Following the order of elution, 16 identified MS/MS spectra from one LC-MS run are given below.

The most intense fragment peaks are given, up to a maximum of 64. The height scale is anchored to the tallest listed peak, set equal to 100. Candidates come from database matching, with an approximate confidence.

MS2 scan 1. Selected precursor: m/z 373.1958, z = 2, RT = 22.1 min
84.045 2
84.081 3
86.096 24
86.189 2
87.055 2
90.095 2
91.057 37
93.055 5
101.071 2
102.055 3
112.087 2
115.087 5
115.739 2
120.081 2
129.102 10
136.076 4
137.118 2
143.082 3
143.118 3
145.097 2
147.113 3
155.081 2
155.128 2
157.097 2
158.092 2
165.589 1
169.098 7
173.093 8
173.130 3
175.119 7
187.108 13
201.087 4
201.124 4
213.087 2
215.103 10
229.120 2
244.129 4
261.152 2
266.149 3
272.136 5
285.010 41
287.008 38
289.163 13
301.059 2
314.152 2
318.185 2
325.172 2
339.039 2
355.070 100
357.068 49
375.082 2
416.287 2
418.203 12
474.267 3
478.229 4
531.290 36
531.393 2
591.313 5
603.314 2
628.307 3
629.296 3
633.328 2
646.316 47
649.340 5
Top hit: VDGNVNK (95%)
Peaks accounted for: 84.081 immonium K-NH3; 87.055 immonium N; 129.102 y1-H2O; 147.113 y1; 187.108 a2; 215.103 b2; 229.120 y4-NH3(2+); 244.129 a3; 261.152 y2; 266.149 y5(2+); 474.267 y4; 531.290 y5; 628.307 y6-H2O; 629.296 y6-NH3; 646.316 y6

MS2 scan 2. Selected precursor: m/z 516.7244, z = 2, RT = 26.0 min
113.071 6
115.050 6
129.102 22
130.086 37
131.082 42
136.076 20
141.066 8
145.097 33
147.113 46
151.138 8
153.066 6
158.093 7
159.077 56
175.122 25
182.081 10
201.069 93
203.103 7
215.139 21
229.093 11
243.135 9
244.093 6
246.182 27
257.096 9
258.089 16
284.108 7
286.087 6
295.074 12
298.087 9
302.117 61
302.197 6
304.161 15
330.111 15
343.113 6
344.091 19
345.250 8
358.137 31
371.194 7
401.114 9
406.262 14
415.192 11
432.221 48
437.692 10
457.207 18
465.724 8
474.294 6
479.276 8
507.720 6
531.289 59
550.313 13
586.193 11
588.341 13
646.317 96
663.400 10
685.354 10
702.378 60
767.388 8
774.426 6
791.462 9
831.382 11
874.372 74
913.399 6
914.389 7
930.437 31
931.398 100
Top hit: TGC[+125.0477]DVQER (90%)
Peaks accounted for: 131.082 a2; 141.066 b2-H2O; 158.093 y1-NH3; 159.077 b2; 175.122 y1; 258.089 internal-GC[+125.0477]-CO; 286.087 internal-GC[+125.0477]; 304.161 y2; 344.091 internal-C[+125.0477]D; 401.114 internal-GC[+125.0477]D; 415.192 y3-NH3; 432.221 y3; 437.692 y6(2+); 507.720 parent-H2O(2+); 531.289 y4; 646.317 y5; 874.372 y6; 931.398 y7

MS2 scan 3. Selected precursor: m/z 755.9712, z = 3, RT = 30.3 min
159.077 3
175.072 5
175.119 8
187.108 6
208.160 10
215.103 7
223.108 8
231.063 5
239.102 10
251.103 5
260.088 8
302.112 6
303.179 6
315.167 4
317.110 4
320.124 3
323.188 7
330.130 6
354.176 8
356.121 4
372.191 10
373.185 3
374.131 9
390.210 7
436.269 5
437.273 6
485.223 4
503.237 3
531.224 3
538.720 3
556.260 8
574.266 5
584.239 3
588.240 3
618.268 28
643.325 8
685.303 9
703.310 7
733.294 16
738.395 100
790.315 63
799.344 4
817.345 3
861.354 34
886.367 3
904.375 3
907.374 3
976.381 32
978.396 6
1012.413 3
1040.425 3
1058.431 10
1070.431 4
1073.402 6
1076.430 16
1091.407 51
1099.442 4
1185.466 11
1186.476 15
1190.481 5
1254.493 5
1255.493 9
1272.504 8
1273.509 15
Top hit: EK[+114.0429]MAEGGSGDVDDAGDC[+125.0477]SGAR (90%)
Peaks accounted for: 175.119 y1; 187.108 internal-DV-CO; 215.103 internal-DV; 231.063 internal-DD; 260.088 internal-SGD; 303.179 y3; 317.110 internal-GSGD; 330.130 internal-DVD; 354.176 b2-H2O; 372.191 b2; 373.185 y4-NH3; 390.210 y4; 485.223 b3-H2O; 538.720 b10(2+); 556.260 b4-H2O; 574.266 b4; 618.268 y5; 685.303 b5-H2O; 703.310 b5; 733.294 y6; 790.315 y7; 799.344 b7-H2O; 817.345 b7; 861.354 y8; 886.367 b8-H2O; 976.381 y9; 1058.431 b10-H2O; 1073.402 y10-H2O; 1076.430 b10; 1091.407 y10; 1190.481 y11; 1273.509 b12-NH3

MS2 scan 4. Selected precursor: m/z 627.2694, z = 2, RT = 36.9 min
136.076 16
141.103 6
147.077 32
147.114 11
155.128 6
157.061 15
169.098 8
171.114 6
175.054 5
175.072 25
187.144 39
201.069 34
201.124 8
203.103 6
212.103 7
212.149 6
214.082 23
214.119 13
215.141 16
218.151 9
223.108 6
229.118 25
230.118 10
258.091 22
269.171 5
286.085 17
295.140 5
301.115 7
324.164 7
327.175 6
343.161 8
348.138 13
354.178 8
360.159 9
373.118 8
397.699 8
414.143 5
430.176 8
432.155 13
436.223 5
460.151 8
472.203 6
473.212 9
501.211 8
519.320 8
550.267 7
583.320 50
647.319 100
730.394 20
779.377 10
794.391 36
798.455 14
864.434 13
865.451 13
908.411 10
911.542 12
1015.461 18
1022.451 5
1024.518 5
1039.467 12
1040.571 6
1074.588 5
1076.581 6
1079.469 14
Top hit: SSGC[+125.0477]FPNM[+15.9949]AAK (90%)
Peaks accounted for: 147.077 a2; 147.114 y1; 157.061 b2-H2O; 175.072 b2; 201.124 y2-NH3; 214.082 b3-H2O; 218.151 y2; 324.164 y6(2+); 373.118 internal-SGC[+125.0477]; 397.699 y7(2+); 430.176 internal-PNM[+15.9949]A; 432.155 a4; 436.223 y4; 460.151 b4; 501.211 internal-PNM[+15.9949]AA; 550.267 y5; 583.320 y6-CH4SO; 647.319 y6; 730.394 y7-CH4SO; 794.391 y7; 1022.451 y8; 1079.469 y9

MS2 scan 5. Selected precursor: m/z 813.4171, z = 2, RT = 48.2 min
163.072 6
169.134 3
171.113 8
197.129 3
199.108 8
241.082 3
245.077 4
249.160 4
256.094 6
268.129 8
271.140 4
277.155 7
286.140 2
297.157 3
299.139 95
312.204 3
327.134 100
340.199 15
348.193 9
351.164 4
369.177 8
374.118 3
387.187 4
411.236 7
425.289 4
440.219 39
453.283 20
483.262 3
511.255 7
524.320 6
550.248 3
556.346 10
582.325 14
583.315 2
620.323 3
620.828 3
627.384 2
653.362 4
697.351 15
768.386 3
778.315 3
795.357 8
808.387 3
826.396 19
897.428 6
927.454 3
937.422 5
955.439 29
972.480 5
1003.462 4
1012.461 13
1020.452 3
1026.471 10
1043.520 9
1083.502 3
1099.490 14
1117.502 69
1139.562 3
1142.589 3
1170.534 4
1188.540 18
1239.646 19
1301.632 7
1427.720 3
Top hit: TPSTPVAC[+125.0477]STPAQLK (90%)
Peaks accounted for: 171.113 a2; 199.108 b2; 268.129 b3-H2O; 286.140 b3; 369.177 b4-H2O; 387.187 b4; 556.346 y5; 583.315 b6; 620.323 y11(2+); 620.828 y11(2+) iso1; 972.480 y8; 1043.520 y9; 1142.589 y10; 1239.646 y11; 1427.720 y13

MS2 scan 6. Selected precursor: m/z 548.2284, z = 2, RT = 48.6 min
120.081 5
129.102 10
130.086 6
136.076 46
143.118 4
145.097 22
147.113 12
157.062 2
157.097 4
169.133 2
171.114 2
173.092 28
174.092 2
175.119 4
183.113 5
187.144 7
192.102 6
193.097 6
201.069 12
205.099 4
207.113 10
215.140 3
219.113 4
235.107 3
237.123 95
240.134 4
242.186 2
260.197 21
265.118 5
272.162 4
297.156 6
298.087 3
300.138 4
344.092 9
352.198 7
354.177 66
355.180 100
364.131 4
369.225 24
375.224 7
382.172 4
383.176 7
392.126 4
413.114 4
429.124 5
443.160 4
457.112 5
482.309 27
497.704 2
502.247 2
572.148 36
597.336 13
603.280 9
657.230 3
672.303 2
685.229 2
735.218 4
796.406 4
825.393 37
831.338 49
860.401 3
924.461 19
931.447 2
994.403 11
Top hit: TYC[+125.0477]C[+125.0477]DLK (90%)
Peaks accounted for: 129.102 y1-H2O; 130.086 y1-NH3; 136.076 immonium Y; 147.113 y1; 237.123 a2; 242.186 y2-H2O; 260.197 y2; 265.118 b2; 375.224 y3; 497.704 y6(2+); 572.148 internal-C[+125.0477]C[+125.0477]D; 603.280 y4; 685.229 internal-C[+125.0477]C[+125.0477]DL; 831.338 y5; 994.403 y6

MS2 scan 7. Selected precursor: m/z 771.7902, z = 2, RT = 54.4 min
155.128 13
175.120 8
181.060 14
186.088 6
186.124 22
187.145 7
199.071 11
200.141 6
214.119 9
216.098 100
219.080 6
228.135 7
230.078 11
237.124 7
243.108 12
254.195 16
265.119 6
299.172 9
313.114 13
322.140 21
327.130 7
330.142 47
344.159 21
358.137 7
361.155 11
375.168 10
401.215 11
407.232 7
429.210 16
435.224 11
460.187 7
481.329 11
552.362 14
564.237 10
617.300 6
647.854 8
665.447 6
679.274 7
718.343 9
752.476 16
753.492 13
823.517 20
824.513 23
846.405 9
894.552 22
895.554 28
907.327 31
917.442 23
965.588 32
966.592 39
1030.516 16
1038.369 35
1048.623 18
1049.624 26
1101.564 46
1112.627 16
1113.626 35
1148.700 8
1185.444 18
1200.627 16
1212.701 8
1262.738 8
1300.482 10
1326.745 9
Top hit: GANDFMC[+125.0477]DEMER (90%)
Peaks accounted for: 175.120 y1; 243.108 b3; 330.142 a4; 358.137 b4; 564.237 y4; 679.274 y5; 907.327 y6; 1038.369 y7; 1185.444 y8; 1300.482 y9

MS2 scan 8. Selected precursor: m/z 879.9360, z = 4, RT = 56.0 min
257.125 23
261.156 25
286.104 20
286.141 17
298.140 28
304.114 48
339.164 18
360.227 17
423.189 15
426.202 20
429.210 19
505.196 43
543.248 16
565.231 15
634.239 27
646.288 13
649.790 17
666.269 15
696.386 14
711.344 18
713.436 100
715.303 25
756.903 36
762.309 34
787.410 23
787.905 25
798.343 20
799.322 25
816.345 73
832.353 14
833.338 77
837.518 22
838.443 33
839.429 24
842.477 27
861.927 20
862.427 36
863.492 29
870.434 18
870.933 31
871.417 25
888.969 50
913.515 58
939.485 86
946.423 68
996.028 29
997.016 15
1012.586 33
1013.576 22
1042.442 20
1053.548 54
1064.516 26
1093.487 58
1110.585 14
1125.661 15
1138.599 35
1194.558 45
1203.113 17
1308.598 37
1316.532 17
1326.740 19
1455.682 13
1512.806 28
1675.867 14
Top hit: TAQQNGDTPEAQGLDITTYGESNLVAEPQKVNK (99%)
Peaks accounted for: 257.125 internal-QQ; 261.156 y2; 286.141 internal-GLD; 298.140 internal-PEA; 360.227 y3; 423.189 internal-TTYG; 426.202 internal-PEAQ; 429.210 b4; 543.248 b5; 713.436 y6; 715.303 b7; 756.903 y14(2+); 798.343 b8-H2O; 799.322 b8-NH3; 816.345 b8; 838.443 y15(2+); 842.477 y7; 888.969 y16(2+); 913.515 y8; 939.485 y17(2+); 996.028 y18(2+); 1012.586 y9; 1042.442 b10; 1053.548 y19(2+); 1125.661 y10; 1138.599 y21(2+); 1326.740 y12; 1512.806 y14; 1675.867 y15

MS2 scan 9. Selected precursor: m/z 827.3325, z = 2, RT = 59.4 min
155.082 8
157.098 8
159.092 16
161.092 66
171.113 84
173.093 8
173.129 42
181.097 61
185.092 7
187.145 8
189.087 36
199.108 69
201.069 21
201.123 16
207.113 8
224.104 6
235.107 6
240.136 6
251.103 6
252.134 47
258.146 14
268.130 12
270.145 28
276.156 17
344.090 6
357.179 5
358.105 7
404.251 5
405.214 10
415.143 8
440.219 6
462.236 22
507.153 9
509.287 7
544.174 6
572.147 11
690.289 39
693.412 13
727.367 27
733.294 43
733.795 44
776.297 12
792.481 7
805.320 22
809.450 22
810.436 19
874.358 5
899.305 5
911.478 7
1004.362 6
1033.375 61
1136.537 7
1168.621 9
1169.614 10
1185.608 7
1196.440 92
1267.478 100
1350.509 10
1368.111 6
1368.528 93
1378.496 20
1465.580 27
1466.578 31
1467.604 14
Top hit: TSPTAYC[+125.0477]DC[+125.0477]WEK (90%)
Peaks accounted for: 155.082 internal-TA-H2O; 157.098 internal-SP-CO; 159.092 immonium W; 161.092 a2; 171.113 internal-PT-CO; 173.093 internal-TA; 181.097 internal-PT-H2O; 185.092 internal-SP; 189.087 b2; 199.108 internal-PT; 207.113 internal-AY-CO; 235.107 internal-AY; 252.134 internal-PTA-H2O; 258.146 a3; 268.130 b3-H2O; 270.145 internal-PTA; 276.156 y2; 344.090 internal-C[+125.0477]D; 357.179 internal-SPTA; 415.143 internal-C[+125.0477]W; 440.219 b5-H2O; 462.236 y3; 507.153 internal-YC[+125.0477]D; 572.147 internal-C[+125.0477]DC[+125.0477]; 690.289 y4; 733.294 y10(2+); 733.795 y10(2+) iso1; 776.297 internal-PTAYC[+125.0477]D; 805.320 y5; 1033.375 y6; 1196.440 y7; 1267.478 y8; 1350.509 y9-H2O; 1368.528 y9; 1465.580 y10; 1466.578 y10 iso1

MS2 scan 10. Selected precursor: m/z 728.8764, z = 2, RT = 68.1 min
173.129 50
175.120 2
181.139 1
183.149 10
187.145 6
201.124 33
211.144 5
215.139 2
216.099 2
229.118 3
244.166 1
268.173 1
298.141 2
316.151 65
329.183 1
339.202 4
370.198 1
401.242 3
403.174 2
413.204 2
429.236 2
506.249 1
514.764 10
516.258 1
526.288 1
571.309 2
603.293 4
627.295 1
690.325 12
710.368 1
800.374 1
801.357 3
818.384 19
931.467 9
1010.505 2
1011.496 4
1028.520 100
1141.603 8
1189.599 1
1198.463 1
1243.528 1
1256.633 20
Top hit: SIDLPIQSSLC[+125.0477]R (90%)
Peaks accounted for: 173.129 a2; 175.120 y1; 183.149 internal-LP-CO; 201.124 b2; 211.144 internal-LP; 216.099 internal-QS; 229.118 internal-ID; 298.141 b3-H2O; 316.151 b3; 329.183 internal-IQS; 339.202 internal-PIQ; 401.242 a4; 403.174 y2; 429.236 b4; 506.249 y8-NH3(2+); 514.764 y8(2+); 516.258 y3; 526.288 b5; 571.309 y9(2+); 603.293 y4; 690.325 y5; 800.374 y6-H2O; 801.357 y6-NH3; 818.384 y6; 931.467 y7; 1010.505 y8-H2O; 1011.496 y8-NH3; 1028.520 y8; 1141.603 y9; 1256.633 y10

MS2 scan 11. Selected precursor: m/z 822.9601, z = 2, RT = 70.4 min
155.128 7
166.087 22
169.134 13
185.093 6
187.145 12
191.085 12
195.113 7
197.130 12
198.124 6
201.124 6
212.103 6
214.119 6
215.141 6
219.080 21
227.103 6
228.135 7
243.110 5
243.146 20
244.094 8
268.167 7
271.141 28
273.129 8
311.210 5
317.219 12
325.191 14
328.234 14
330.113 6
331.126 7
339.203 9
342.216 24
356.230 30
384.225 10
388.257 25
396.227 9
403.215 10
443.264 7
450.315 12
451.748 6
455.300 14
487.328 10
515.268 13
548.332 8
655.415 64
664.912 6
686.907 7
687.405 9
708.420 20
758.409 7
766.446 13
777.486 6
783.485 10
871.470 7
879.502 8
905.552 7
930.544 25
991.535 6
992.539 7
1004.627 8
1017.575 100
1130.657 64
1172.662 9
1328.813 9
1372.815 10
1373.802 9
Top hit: [+42.0106]-MVK[+114.0429]ISFQPAVAGIK (99%)
Peaks accounted for: 201.124 internal-IS; 228.135 internal-VAG; 268.167 internal-PAV; 273.129 b2; 317.219 y3; 328.234 internal-K[+114.0429]I-CO; 339.203 internal-PAVA; 342.216 internal-VK[+114.0429]; 356.230 internal-K[+114.0429]I; 388.257 y4; 396.227 internal-QPAV; 443.264 internal-K[+114.0429]IS; 455.300 internal-VK[+114.0429]I; 487.328 y5; 515.268 b3; 655.415 y7; 686.907 y12(2+); 687.405 y12(2+) iso1; 766.446 y8-NH3; 783.485 y8; 930.544 y9; 1017.575 y10; 1130.657 y11; 1372.815 y12

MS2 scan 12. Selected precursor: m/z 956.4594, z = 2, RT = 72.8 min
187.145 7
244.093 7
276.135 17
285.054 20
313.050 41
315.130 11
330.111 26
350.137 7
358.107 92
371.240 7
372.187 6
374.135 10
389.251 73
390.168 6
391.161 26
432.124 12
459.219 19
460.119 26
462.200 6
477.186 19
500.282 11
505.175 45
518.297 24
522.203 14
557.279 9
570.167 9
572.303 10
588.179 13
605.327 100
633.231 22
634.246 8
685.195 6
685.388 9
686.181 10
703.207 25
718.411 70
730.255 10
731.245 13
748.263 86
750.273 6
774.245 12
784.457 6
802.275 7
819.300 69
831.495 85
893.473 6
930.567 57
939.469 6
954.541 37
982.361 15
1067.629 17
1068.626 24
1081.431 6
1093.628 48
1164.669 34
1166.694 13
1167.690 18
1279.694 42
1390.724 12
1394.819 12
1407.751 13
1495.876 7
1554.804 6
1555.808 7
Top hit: C[+125.0477]EFQDAYVLLSEK[+114.0429]K (90%)
Peaks accounted for: 244.093 internal-QD; 276.135 internal-FQ; 315.130 internal-QDA; 330.111 a2; 350.137 internal-DAY; 358.107 b2; 371.240 y2-H2O; 372.187 internal-EK[+114.0429]; 389.251 y2; 391.161 internal-FQD; 459.219 internal-SEK[+114.0429]; 462.200 internal-FQDA; 477.186 a3; 500.282 y3-H2O; 505.175 b3; 518.297 y3; 572.303 internal-LSEK[+114.0429]; 605.327 y4; 633.231 b4; 718.411 y5; 730.255 b5-H2O; 748.263 b5; 802.275 b6-NH3; 819.300 b6; 831.495 y6; 930.567 y7; 982.361 b7; 1081.431 b8; 1093.628 y8; 1164.669 y9; 1279.694 y10; 1390.724 y11-NH3; 1407.751 y11

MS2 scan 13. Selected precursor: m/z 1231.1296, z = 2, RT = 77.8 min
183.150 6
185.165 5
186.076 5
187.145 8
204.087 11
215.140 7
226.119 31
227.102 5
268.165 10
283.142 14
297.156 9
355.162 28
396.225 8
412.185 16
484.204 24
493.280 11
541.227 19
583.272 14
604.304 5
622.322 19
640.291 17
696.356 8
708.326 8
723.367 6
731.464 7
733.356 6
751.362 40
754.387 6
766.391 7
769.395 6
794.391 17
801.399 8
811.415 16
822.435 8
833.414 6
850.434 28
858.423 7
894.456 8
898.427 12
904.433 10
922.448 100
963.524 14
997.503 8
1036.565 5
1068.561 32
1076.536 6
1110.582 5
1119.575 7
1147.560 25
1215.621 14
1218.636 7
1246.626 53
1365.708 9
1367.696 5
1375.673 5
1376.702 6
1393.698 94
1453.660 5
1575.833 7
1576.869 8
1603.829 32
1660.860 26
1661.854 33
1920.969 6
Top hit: TLTLC[+125.0477]HQPGAVFPLGPQEEVLS (90%)
Peaks accounted for: 187.145 a2; 215.140 b2; 226.119 internal-QP; 268.165 internal-PLG; 283.142 internal-QPG; 355.162 internal-PQE; 396.225 internal-LGPQ; 412.185 internal-GPQE; 484.204 internal-PQEE; 493.280 internal-PLGPQ; 583.272 internal-PQEEV; 622.322 internal-PLGPQE; 696.356 internal-PQEEVL; 766.391 a6; 794.391 b6; 801.399 y7; 858.423 y8; 894.456 y17-NH3(2+); 904.433 b7-H2O; 922.448 b7; 1068.561 y10; 1076.536 b9; 1147.560 b10; 1215.621 y11; 1218.636 a11; 1246.626 b11; 1365.708 a12; 1375.673 b12-H2O; 1393.698 b12; 1575.833 a14; 1603.829 b14; 1660.860 b15; 1661.854 b15 iso1

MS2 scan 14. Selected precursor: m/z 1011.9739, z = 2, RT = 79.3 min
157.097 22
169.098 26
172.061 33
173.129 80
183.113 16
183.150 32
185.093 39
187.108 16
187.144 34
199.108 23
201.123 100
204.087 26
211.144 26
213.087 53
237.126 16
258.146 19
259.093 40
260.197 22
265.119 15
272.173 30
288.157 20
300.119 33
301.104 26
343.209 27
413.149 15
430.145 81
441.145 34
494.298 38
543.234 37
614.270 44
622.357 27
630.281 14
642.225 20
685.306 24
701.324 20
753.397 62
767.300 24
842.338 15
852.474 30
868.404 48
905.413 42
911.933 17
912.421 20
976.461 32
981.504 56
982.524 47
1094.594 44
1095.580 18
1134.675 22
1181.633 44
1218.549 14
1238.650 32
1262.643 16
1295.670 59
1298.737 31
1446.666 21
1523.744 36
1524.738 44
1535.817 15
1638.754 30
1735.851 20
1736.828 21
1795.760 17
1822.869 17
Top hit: SLSPDC[+125.0477]GGSIEVMQSFLK (90%)
Peaks accounted for: 157.097 internal-SP-CO; 173.129 a2; 183.113 b2-H2O; 185.093 internal-SP; 201.123 b2; 213.087 internal-PD; 258.146 internal-GSI; 260.197 y2; 288.157 b3; 300.119 internal-SPD; 441.145 internal-PDC[+125.0477]; 494.298 y4; 622.357 y5; 642.225 internal-PDC[+125.0477]GGS; 753.397 y6; 767.300 b7-H2O; 842.338 b8; 852.474 y7; 868.404 y15(2+); 911.933 y16(2+); 981.504 y8; 1094.594 y9; 1181.633 y10; 1238.650 y11; 1295.670 y12; 1523.744 y13; 1524.738 y13 iso1; 1638.754 y14

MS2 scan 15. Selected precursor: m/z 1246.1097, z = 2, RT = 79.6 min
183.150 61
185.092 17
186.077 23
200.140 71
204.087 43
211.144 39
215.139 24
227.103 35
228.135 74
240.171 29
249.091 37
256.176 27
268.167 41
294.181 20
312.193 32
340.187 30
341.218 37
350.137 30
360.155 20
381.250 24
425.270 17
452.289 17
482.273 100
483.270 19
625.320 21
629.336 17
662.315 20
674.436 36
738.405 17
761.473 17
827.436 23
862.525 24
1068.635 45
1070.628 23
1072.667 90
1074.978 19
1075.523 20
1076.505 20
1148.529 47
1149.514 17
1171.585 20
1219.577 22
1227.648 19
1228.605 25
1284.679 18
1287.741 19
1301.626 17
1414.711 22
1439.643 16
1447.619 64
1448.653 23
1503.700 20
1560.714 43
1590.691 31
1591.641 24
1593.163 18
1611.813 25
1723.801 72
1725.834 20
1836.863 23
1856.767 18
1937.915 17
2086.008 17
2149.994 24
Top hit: TELPLTLYLC[+125.0477]AGTQAESAQSNR (90%)
Peaks accounted for: 662.315 y6; 1148.529 y11; 1219.577 y12; 1447.619 y13; 1560.714 y14; 1611.813 b14-H2O; 1723.801 y15; 1836.863 y16; 1937.915 y17

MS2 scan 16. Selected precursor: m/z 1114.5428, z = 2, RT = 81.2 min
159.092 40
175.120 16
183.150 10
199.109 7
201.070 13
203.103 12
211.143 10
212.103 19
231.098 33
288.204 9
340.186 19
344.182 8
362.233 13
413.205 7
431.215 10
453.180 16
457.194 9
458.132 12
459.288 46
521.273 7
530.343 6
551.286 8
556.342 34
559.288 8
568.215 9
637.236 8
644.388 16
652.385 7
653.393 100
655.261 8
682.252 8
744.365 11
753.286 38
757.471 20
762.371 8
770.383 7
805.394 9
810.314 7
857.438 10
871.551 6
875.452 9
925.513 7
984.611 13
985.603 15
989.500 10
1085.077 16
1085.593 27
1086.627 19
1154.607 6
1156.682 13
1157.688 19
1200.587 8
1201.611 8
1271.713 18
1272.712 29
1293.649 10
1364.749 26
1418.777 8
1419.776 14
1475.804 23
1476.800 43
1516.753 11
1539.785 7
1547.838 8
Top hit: [-17.0265]-QLC[+125.0477]DNAGFDATNILNK[+114.0429]LR (90%)
Peaks accounted for: 175.120 y1; 288.204 y2; 453.180 b3; 458.132 internal-C[+125.0477]DN; 530.343 y3; 568.215 b4; 644.388 y4; 682.252 b5; 753.286 b6; 757.471 y5; 810.314 b7; 1156.682 y9; 1271.713 y10; 1418.777 y11; 1419.776 y11 iso1; 1475.804 y12

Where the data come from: Organism(s): Homo sapiens. SILAC HAP1 lysates (RIPA, 500 mM NaCl, sonication) pooled 1:1:1, acetone precipitated, trypsin digested; diGly antibody or TiO2 enrichment, SCX fractionation, StageTips; nanoLC C18 55 cm, DDA top15 HCD on Orbitrap. Sample details: strain: HAP1; material: cells; dose: 5 µM; time: 4 hours; extract: diGly (ubiquitin remnant) peptide enrichment. Cleaved with trypsin. Fragmentation was carried out by HCD, with Q Exactive Plus as the instrument.